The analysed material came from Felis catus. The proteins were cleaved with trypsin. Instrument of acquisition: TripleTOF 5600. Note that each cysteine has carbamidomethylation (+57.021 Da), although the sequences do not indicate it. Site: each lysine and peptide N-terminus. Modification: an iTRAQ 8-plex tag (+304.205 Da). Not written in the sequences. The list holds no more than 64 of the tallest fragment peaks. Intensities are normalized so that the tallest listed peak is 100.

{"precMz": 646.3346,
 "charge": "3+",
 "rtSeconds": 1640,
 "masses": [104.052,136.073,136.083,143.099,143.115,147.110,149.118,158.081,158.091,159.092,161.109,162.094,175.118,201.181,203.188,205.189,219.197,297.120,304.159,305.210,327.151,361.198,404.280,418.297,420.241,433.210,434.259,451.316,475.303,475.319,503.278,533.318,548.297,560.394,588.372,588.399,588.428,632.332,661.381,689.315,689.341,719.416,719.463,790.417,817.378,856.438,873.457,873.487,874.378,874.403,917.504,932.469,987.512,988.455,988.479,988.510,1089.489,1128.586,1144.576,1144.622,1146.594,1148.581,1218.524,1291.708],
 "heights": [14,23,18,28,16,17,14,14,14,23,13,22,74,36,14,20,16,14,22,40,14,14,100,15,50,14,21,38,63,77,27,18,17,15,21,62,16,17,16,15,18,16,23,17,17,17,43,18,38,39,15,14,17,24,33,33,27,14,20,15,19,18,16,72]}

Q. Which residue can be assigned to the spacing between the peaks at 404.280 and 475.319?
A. The distance between the peaks is 71.039, which fits the residue mass of alanine (A), 71.037.

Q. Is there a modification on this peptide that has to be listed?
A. No.

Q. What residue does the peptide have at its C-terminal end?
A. Arginine, i.e. R.

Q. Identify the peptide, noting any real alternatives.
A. VALMESQGQQQEER (99%)

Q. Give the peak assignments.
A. immonium M at 104.052, y1-NH3 at 158.091, y1 at 175.118, y2 at 304.159, cleaved tag at 305.210, b1 at 404.280, y3 at 433.210, b2 at 475.319, b3 at 588.399, y5 at 689.315, y6 at 817.378, y7 at 874.403, b6-H2O at 917.504, y9 at 1089.489, y10 at 1218.524

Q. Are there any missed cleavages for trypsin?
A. There are none.

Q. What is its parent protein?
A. Nuclear mitotic apparatus protein 1 N-terminal hook domain-containing protein (NUMA1, A0ABI8A9V2), residues 985 to 998.